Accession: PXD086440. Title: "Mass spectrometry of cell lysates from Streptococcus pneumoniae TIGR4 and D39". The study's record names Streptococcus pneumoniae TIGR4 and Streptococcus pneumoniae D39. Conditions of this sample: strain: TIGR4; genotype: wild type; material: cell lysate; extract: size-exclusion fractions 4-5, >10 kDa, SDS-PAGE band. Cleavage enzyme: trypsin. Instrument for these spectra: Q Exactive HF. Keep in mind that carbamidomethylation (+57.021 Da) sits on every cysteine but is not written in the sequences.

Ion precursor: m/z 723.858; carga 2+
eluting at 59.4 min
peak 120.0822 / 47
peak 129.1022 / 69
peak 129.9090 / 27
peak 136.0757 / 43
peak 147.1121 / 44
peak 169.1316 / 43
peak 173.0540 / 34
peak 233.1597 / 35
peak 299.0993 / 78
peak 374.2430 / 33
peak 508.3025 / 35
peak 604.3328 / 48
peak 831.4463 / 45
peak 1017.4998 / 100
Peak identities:
ion	m/z
y1-H2O	129.1022
y1	147.1121
b2	173.0540
b4-H2O	299.0993
y3	374.2430
y5	604.3328
y7	831.4463
What it could be:
1) GDGSIGENITENLK: fairly confident
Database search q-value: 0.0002; Species: Streptococcus pneumoniae; Precursor neutral mass: 1445.701 Da; Residues whose order the peaks leave open: G1-D2, G3-E7, N8-I9, T10-E11, N12-L13